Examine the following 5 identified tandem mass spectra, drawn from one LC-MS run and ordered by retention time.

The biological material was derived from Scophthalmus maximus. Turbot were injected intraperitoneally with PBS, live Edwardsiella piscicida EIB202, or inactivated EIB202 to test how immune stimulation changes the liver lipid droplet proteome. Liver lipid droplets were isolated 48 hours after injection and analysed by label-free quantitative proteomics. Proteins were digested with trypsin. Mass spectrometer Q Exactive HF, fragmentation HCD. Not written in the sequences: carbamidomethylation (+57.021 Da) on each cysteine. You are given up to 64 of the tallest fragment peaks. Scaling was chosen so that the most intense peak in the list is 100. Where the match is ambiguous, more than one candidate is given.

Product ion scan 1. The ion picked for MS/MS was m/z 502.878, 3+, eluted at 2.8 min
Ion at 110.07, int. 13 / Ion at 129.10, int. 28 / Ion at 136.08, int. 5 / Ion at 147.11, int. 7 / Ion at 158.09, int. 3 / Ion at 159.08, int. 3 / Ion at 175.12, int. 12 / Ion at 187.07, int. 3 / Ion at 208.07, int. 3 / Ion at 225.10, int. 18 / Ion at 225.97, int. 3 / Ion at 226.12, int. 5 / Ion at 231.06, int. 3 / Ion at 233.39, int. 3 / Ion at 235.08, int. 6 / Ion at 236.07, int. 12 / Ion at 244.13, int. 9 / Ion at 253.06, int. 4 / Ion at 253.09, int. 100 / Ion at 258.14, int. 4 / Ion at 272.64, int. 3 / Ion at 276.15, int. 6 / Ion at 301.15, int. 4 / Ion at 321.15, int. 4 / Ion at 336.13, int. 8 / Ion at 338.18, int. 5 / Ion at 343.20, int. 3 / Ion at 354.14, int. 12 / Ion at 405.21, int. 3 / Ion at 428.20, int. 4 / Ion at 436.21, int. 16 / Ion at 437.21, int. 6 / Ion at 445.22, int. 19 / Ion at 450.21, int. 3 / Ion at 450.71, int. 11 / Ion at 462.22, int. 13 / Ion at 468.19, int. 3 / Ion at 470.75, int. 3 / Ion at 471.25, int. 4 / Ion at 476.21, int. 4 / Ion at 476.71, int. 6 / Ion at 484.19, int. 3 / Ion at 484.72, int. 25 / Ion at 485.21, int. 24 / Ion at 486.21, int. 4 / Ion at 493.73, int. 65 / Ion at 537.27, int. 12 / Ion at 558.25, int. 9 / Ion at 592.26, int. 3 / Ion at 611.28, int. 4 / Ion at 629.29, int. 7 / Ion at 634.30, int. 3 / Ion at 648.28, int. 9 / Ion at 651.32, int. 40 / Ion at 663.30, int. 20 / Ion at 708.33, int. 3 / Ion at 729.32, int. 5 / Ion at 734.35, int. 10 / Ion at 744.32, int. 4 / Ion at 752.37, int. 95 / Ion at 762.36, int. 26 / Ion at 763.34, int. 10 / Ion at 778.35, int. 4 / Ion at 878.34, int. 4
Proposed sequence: GGAKDEADDGEGEEK, probability 90%
Labelled peaks:
Ion at 110.07, int. 13 "none" / Ion at 129.10, int. 28 "y1-18" / Ion at 136.08, int. 5 "none" / Ion at 147.11, int. 7 "y1" / Ion at 158.09, int. 3 "a3" / Ion at 159.08, int. 3 "none" / Ion at 175.12, int. 12 "none" / Ion at 187.07, int. 3 "none" / Ion at 208.07, int. 3 "none" / Ion at 225.10, int. 18 "none" / Ion at 225.97, int. 3 "none" / Ion at 226.12, int. 5 "none" / Ion at 231.06, int. 3 "none" / Ion at 233.39, int. 3 "none" / Ion at 235.08, int. 6 "none" / Ion at 236.07, int. 12 "none" / Ion at 244.13, int. 9 "none" / Ion at 253.06, int. 4 "none" / Ion at 253.09, int. 100 "none" / Ion at 258.14, int. 4 "y2-18" / Ion at 272.64, int. 3 "none" / Ion at 276.15, int. 6 "y2" / Ion at 301.15, int. 4 "none" / Ion at 321.15, int. 4 "none" / Ion at 336.13, int. 8 "none" / Ion at 338.18, int. 5 "none" / Ion at 343.20, int. 3 "none" / Ion at 354.14, int. 12 "none" / Ion at 405.21, int. 3 "none" / Ion at 428.20, int. 4 "none" / Ion at 436.21, int. 16 "none" / Ion at 437.21, int. 6 "none" / Ion at 445.22, int. 19 "none" / Ion at 450.21, int. 3 "none" / Ion at 450.71, int. 11 "none" / Ion at 462.22, int. 13 "y4" / Ion at 468.19, int. 3 "none" / Ion at 470.75, int. 3 "none" / Ion at 471.25, int. 4 "none" / Ion at 476.21, int. 4 "none" / Ion at 476.71, int. 6 "none" / Ion at 484.19, int. 3 "none" / Ion at 484.72, int. 25 "none" / Ion at 485.21, int. 24 "none" / Ion at 486.21, int. 4 "none" / Ion at 493.73, int. 65 "none" / Ion at 537.27, int. 12 "none" / Ion at 558.25, int. 9 "b6" / Ion at 592.26, int. 3 "none" / Ion at 611.28, int. 4 "b7-18" / Ion at 629.29, int. 7 "b7" / Ion at 634.30, int. 3 "none" / Ion at 648.28, int. 9 "y6" / Ion at 651.32, int. 40 "none" / Ion at 663.30, int. 20 "none" / Ion at 708.33, int. 3 "none" / Ion at 729.32, int. 5 "none" / Ion at 734.35, int. 10 "none" / Ion at 744.32, int. 4 "b8" / Ion at 752.37, int. 95 "none" / Ion at 762.36, int. 26 "none" / Ion at 763.34, int. 10 "none" / Ion at 778.35, int. 4 "none" / Ion at 878.34, int. 4 "y8"
Probably co-isolated: DHTNAQYR, charge 2, m/z 502.73; its peaks: y1 175.12; b2 253.09; y2 338.18; b3 354.14; b4 468.19; y4 537.27; y5 651.32; y6 752.37

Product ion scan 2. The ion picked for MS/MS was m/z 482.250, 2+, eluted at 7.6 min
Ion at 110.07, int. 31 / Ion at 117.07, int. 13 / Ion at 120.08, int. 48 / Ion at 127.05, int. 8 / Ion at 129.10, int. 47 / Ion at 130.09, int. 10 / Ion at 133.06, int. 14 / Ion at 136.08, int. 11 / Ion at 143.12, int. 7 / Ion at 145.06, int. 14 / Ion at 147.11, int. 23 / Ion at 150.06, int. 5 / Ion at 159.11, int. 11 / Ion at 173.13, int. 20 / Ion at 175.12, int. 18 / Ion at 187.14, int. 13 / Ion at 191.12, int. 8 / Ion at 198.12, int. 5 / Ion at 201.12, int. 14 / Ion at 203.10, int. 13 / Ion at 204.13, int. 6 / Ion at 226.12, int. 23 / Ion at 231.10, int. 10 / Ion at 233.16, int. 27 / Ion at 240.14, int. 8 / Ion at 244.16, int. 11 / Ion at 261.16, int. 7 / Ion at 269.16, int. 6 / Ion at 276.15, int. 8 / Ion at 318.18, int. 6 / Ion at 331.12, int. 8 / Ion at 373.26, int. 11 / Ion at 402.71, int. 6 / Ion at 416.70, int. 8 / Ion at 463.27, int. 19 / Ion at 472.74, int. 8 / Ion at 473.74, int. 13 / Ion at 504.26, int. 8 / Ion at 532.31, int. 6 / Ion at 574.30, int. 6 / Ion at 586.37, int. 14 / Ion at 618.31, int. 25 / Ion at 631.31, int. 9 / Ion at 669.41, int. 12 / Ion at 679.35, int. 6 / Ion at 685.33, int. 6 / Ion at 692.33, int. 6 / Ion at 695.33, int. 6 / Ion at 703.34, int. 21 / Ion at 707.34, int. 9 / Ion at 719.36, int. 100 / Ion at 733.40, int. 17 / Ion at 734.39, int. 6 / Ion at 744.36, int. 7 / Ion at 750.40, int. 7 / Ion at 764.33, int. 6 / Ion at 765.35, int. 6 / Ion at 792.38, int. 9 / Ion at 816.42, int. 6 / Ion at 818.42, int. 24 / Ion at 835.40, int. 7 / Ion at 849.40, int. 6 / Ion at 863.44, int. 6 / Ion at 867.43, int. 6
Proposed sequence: KQDEPPHL, probability 90% / GSVTNDLEK with an M+1 precursor, probability 5%
Another sequence also explains some of the peaks.
Labelled peaks (first sequence):
Ion at 110.07, int. 31 "Imm-H" / Ion at 117.07, int. 13 "none" / Ion at 120.08, int. 48 "none" / Ion at 127.05, int. 8 "none" / Ion at 129.10, int. 47 "none" / Ion at 130.09, int. 10 "none" / Ion at 133.06, int. 14 "none" / Ion at 136.08, int. 11 "none" / Ion at 143.12, int. 7 "none" / Ion at 145.06, int. 14 "none" / Ion at 147.11, int. 23 "none" / Ion at 150.06, int. 5 "none" / Ion at 159.11, int. 11 "none" / Ion at 173.13, int. 20 "none" / Ion at 175.12, int. 18 "none" / Ion at 187.14, int. 13 "none" / Ion at 191.12, int. 8 "none" / Ion at 198.12, int. 5 "none" / Ion at 201.12, int. 14 "none" / Ion at 203.10, int. 13 "none" / Ion at 204.13, int. 6 "none" / Ion at 226.12, int. 23 "none" / Ion at 231.10, int. 10 "none" / Ion at 233.16, int. 27 "none" / Ion at 240.14, int. 8 "b2-17" / Ion at 244.16, int. 11 "none" / Ion at 261.16, int. 7 "none" / Ion at 269.16, int. 6 "y2" / Ion at 276.15, int. 8 "none" / Ion at 318.18, int. 6 "none" / Ion at 331.12, int. 8 "none" / Ion at 373.26, int. 11 "none" / Ion at 402.71, int. 6 "none" / Ion at 416.70, int. 8 "b7(2+)" / Ion at 463.27, int. 19 "y4" / Ion at 472.74, int. 8 "none" / Ion at 473.74, int. 13 "parent-17(2+)" / Ion at 504.26, int. 8 "none" / Ion at 532.31, int. 6 "none" / Ion at 574.30, int. 6 "y5-18" / Ion at 586.37, int. 14 "none" / Ion at 618.31, int. 25 "none" / Ion at 631.31, int. 9 "none" / Ion at 669.41, int. 12 "none" / Ion at 679.35, int. 6 "none" / Ion at 685.33, int. 6 "none" / Ion at 692.33, int. 6 "none" / Ion at 695.33, int. 6 "b6" / Ion at 703.34, int. 21 "none" / Ion at 707.34, int. 9 "y6" / Ion at 719.36, int. 100 "none" / Ion at 733.40, int. 17 "none" / Ion at 734.39, int. 6 "none" / Ion at 744.36, int. 7 "none" / Ion at 750.40, int. 7 "none" / Ion at 764.33, int. 6 "none" / Ion at 765.35, int. 6 "none" / Ion at 792.38, int. 9 "none" / Ion at 816.42, int. 6 "none" / Ion at 818.42, int. 24 "none" / Ion at 835.40, int. 7 "y7" / Ion at 849.40, int. 6 "none" / Ion at 863.44, int. 6 "none" / Ion at 867.43, int. 6 "none"

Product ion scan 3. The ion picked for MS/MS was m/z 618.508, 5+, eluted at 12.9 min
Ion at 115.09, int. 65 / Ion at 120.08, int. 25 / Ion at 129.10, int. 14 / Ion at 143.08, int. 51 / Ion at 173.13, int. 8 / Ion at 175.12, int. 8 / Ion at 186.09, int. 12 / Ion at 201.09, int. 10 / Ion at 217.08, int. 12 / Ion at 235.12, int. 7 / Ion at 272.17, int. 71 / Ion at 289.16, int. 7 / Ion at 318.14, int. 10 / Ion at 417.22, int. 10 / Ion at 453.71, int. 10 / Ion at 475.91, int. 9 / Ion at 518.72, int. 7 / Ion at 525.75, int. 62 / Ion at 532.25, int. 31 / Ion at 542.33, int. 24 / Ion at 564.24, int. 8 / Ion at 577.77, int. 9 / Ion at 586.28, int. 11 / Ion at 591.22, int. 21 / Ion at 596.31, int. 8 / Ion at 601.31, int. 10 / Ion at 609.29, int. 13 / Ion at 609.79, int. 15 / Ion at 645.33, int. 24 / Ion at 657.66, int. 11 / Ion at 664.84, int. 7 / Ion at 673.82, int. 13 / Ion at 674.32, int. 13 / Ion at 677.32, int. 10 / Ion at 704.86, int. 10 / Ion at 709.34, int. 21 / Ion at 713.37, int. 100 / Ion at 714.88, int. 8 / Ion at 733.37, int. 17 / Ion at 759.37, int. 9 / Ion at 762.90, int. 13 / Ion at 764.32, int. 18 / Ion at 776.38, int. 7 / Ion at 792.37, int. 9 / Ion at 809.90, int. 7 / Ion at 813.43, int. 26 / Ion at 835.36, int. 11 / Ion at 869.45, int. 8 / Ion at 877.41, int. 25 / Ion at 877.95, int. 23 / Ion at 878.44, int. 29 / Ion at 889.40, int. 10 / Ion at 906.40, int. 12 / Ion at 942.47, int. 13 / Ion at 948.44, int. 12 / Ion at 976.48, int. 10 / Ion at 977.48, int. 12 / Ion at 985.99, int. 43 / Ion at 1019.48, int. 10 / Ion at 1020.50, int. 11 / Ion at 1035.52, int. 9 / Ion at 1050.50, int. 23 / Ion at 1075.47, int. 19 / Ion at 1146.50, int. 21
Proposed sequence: AAAEPHEEAIVSEETVPHHQQQQPAQVK, probability 99%
Labelled peaks:
Ion at 115.09, int. 65 "a2" / Ion at 120.08, int. 25 "none" / Ion at 129.10, int. 14 "y1-18" / Ion at 143.08, int. 51 "b2" / Ion at 173.13, int. 8 "none" / Ion at 175.12, int. 8 "none" / Ion at 186.09, int. 12 "none" / Ion at 201.09, int. 10 "int. AE" / Ion at 217.08, int. 12 "none" / Ion at 235.12, int. 7 "int. PH" / Ion at 272.17, int. 71 "none" / Ion at 289.16, int. 7 "none" / Ion at 318.14, int. 10 "none" / Ion at 417.22, int. 10 "none" / Ion at 453.71, int. 10 "b9(2+)" / Ion at 475.91, int. 9 "y12(3+)" / Ion at 518.72, int. 7 "none" / Ion at 525.75, int. 62 "none" / Ion at 532.25, int. 31 "none" / Ion at 542.33, int. 24 "y5" / Ion at 564.24, int. 8 "int. PHEEA" / Ion at 577.77, int. 9 "none" / Ion at 586.28, int. 11 "none" / Ion at 591.22, int. 21 "none" / Ion at 596.31, int. 8 "y10(2+)" / Ion at 601.31, int. 10 "none" / Ion at 609.29, int. 13 "none" / Ion at 609.79, int. 15 "none" / Ion at 645.33, int. 24 "none" / Ion at 657.66, int. 11 "y17(3+)" / Ion at 664.84, int. 7 "y11(2+)" / Ion at 673.82, int. 13 "none" / Ion at 674.32, int. 13 "none" / Ion at 677.32, int. 10 "int. PHEEAI" / Ion at 704.86, int. 10 "y12-17(2+)" / Ion at 709.34, int. 21 "none" / Ion at 713.37, int. 100 "y12(2+)" / Ion at 714.88, int. 8 "none" / Ion at 733.37, int. 17 "none" / Ion at 759.37, int. 9 "none" / Ion at 762.90, int. 13 "y13(2+)" / Ion at 764.32, int. 18 "none" / Ion at 776.38, int. 7 "none" / Ion at 792.37, int. 9 "none" / Ion at 809.90, int. 7 "none" / Ion at 813.43, int. 26 "y14(2+)" / Ion at 835.36, int. 11 "b8" / Ion at 869.45, int. 8 "y15-17(2+)" / Ion at 877.41, int. 25 "none" / Ion at 877.95, int. 23 "y15(2+)" / Ion at 878.44, int. 29 "none" / Ion at 889.40, int. 10 "none" / Ion at 906.40, int. 12 "b9" / Ion at 942.47, int. 13 "y16(2+)" / Ion at 948.44, int. 12 "b26(3+)" / Ion at 976.48, int. 10 "none" / Ion at 977.48, int. 12 "y17-17(2+)" / Ion at 985.99, int. 43 "y17(2+)" / Ion at 1019.48, int. 10 "b10" / Ion at 1020.50, int. 11 "none" / Ion at 1035.52, int. 9 "y18(2+)" / Ion at 1050.50, int. 23 "none" / Ion at 1075.47, int. 19 "none" / Ion at 1146.50, int. 21 "none"

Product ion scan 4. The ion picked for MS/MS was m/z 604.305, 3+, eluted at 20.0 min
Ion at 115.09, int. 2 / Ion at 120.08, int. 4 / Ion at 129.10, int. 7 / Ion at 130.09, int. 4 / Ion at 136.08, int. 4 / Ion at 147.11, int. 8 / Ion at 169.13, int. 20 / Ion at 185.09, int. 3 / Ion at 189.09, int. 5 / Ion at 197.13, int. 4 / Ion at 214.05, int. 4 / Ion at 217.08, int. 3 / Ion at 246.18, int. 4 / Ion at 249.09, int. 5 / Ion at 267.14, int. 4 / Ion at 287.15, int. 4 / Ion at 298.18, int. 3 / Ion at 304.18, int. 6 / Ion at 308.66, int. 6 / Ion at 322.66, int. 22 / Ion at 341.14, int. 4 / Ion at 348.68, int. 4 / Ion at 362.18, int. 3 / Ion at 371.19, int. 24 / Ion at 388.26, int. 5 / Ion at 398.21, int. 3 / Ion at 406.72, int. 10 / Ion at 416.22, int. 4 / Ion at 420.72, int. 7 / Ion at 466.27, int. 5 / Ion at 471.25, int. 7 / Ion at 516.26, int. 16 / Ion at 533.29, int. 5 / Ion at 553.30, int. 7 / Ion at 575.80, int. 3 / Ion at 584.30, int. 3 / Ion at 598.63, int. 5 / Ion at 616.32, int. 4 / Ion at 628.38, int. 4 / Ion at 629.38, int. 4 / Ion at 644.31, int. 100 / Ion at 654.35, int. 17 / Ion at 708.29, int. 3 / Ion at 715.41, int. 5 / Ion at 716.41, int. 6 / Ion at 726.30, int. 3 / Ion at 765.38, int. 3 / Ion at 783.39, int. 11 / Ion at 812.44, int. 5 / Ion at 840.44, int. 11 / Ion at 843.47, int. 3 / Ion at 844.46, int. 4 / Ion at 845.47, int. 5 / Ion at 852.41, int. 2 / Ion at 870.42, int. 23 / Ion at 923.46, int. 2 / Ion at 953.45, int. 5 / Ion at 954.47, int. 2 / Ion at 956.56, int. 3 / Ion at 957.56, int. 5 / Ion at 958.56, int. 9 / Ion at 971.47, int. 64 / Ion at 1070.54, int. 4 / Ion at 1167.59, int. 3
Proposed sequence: FRPDQPVTSETSGYVK, probability 99%
Labelled peaks:
Ion at 115.09, int. 2 "none" / Ion at 120.08, int. 4 "Imm-F" / Ion at 129.10, int. 7 "y1-18" / Ion at 130.09, int. 4 "y1-17" / Ion at 136.08, int. 4 "Imm-Y" / Ion at 147.11, int. 8 "y1" / Ion at 169.13, int. 20 "int. PV-28" / Ion at 185.09, int. 3 "none" / Ion at 189.09, int. 5 "int. TS" / Ion at 197.13, int. 4 "int. PV" / Ion at 214.05, int. 4 "none" / Ion at 217.08, int. 3 "int. SE" / Ion at 246.18, int. 4 "y2" / Ion at 249.09, int. 5 "none" / Ion at 267.14, int. 4 "none" / Ion at 287.15, int. 4 "b2-17" / Ion at 298.18, int. 3 "int. PVT" / Ion at 304.18, int. 6 "b2" / Ion at 308.66, int. 6 "none" / Ion at 322.66, int. 22 "b5(2+)" / Ion at 341.14, int. 4 "int. PDQ" / Ion at 348.68, int. 4 "none" / Ion at 362.18, int. 3 "b6-18(2+)" / Ion at 371.19, int. 24 "b6(2+)" / Ion at 388.26, int. 5 "none" / Ion at 398.21, int. 3 "none" / Ion at 406.72, int. 10 "none" / Ion at 416.22, int. 4 "none" / Ion at 420.72, int. 7 "b7(2+)" / Ion at 466.27, int. 5 "y4" / Ion at 471.25, int. 7 "b8(2+)" / Ion at 516.26, int. 16 "b4" / Ion at 533.29, int. 5 "none" / Ion at 553.30, int. 7 "y5" / Ion at 575.80, int. 3 "none" / Ion at 584.30, int. 3 "y11(2+)" / Ion at 598.63, int. 5 "parent-17(3+)" / Ion at 616.32, int. 4 "a5" / Ion at 628.38, int. 4 "none" / Ion at 629.38, int. 4 "none" / Ion at 644.31, int. 100 "b5" / Ion at 654.35, int. 17 "y6" / Ion at 708.29, int. 3 "none" / Ion at 715.41, int. 5 "none" / Ion at 716.41, int. 6 "none" / Ion at 726.30, int. 3 "none" / Ion at 765.38, int. 3 "y7-18" / Ion at 783.39, int. 11 "y7" / Ion at 812.44, int. 5 "a7" / Ion at 840.44, int. 11 "b7" / Ion at 843.47, int. 3 "none" / Ion at 844.46, int. 4 "none" / Ion at 845.47, int. 5 "none" / Ion at 852.41, int. 2 "y8-18" / Ion at 870.42, int. 23 "y8" / Ion at 923.46, int. 2 "none" / Ion at 953.45, int. 5 "y9-18" / Ion at 954.47, int. 2 "none" / Ion at 956.56, int. 3 "none" / Ion at 957.56, int. 5 "none" / Ion at 958.56, int. 9 "none" / Ion at 971.47, int. 64 "y9" / Ion at 1070.54, int. 4 "y10" / Ion at 1167.59, int. 3 "y11"
Probably co-isolated: TM[+15.9949]LQSPASVVR, charge 2, m/z 602.82; its peaks: b2 249.09; y6 628.38; y7 715.41; y8 843.47; y9 956.56

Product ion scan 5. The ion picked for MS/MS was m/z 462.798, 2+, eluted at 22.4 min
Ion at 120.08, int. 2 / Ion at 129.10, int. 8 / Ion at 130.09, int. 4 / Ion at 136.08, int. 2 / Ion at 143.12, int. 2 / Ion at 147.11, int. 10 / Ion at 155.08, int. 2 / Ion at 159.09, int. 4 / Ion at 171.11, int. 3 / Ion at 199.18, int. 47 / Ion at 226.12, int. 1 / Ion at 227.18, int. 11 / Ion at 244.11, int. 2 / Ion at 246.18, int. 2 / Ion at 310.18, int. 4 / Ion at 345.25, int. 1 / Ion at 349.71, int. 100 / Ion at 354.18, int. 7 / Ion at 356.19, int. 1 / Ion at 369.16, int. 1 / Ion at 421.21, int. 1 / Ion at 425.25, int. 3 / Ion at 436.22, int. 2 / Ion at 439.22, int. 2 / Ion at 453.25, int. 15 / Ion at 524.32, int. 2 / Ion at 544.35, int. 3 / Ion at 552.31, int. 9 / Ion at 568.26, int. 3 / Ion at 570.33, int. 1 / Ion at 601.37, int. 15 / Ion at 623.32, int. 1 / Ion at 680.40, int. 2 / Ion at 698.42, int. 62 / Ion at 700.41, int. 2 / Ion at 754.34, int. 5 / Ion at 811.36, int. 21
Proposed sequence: LIPGAQVVK, probability 99%
Labelled peaks:
Ion at 120.08, int. 2 "none" / Ion at 129.10, int. 8 "y1-18" / Ion at 130.09, int. 4 "y1-17" / Ion at 136.08, int. 2 "none" / Ion at 143.12, int. 2 "none" / Ion at 147.11, int. 10 "y1" / Ion at 155.08, int. 2 "int. PG" / Ion at 159.09, int. 4 "none" / Ion at 171.11, int. 3 "none" / Ion at 199.18, int. 47 "a2" / Ion at 226.12, int. 1 "int. PGA" / Ion at 227.18, int. 11 "b2" / Ion at 244.11, int. 2 "none" / Ion at 246.18, int. 2 "y2" / Ion at 310.18, int. 4 "none" / Ion at 345.25, int. 1 "y3" / Ion at 349.71, int. 100 "y7(2+)" / Ion at 354.18, int. 7 "int. PGAQ" / Ion at 356.19, int. 1 "int. GAQV" / Ion at 369.16, int. 1 "none" / Ion at 421.21, int. 1 "none" / Ion at 425.25, int. 3 "none" / Ion at 436.22, int. 2 "none" / Ion at 439.22, int. 2 "none" / Ion at 453.25, int. 15 "int. PGAQV" / Ion at 524.32, int. 2 "none" / Ion at 544.35, int. 3 "y5" / Ion at 552.31, int. 9 "int. PGAQVV" / Ion at 568.26, int. 3 "none" / Ion at 570.33, int. 1 "none" / Ion at 601.37, int. 15 "y6" / Ion at 623.32, int. 1 "none" / Ion at 680.40, int. 2 "none" / Ion at 698.42, int. 62 "y7" / Ion at 700.41, int. 2 "none" / Ion at 754.34, int. 5 "none" / Ion at 811.36, int. 21 "none"
Probably co-isolated: IGWEEYK, charge 2, m/z 462.73; its peaks: b2 171.11; y2 310.18; y3 439.22; y4 568.26; y5 754.34; y6 811.36